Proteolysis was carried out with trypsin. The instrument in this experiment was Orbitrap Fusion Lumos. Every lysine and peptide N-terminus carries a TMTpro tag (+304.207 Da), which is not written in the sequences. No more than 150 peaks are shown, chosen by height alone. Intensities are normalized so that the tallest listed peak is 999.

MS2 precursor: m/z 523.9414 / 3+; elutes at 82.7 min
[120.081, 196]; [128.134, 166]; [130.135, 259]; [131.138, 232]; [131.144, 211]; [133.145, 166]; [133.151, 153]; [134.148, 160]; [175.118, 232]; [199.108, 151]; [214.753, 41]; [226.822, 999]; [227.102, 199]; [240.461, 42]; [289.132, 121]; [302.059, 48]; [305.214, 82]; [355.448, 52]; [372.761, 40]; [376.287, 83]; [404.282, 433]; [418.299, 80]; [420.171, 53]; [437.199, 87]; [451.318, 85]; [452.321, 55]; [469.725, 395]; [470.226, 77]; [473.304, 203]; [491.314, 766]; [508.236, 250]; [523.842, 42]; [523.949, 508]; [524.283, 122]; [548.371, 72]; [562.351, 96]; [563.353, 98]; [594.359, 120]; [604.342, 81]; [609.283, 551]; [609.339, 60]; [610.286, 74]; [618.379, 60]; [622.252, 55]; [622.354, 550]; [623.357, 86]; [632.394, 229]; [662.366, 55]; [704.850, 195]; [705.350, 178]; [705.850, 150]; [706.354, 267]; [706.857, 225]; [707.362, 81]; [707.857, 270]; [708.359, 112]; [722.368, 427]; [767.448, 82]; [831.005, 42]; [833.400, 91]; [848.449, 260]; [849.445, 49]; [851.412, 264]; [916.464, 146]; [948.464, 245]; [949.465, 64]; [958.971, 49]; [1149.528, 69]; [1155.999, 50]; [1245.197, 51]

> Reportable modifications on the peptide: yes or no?
None to report.

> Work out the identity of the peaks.
y1 = 175.12 | y3 = 437.20 | y4 = 508.24 | y5 = 609.28 | y6 = 722.37 | y7 = 851.41 | y8 = 948.46 | b1 = 404.28 | b2 = 491.31 | b3 = 622.35 | b5 = 848.45 | y2-NH3 = 289.13 | y3-NH3 = 420.17 | y7-H2O = 833.40 | b2-H2O = 473.30 | b3-H2O = 604.34 | a1 = 376.29 | a3 = 594.36 | internal PE-CO = 199.11 | internal PE = 227.10 | cleaved tag = 305.21 | reporter = 128.13 | reporter = 130.14 | reporter = 131.14 | reporter = 131.14 | reporter = 133.15 | reporter = 133.15 | reporter = 134.15 | y5 M+1 = 610.29 | b3 M+1 = 623.36 | b5 M+1 = 849.45 | y8 M+1 = 949.47

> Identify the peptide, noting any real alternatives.
VSMPEITAMMR
Match confidence: 0.99
Competing matches: none found

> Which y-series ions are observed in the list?
y1, y3, y4, y5, y6, y7 and y8.

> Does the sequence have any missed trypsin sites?
No, none.

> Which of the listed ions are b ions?
b1, b2, b3 and b5.

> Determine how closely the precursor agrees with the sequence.
The error is -1.6 ppm, given a calculated m/z of 523.9423.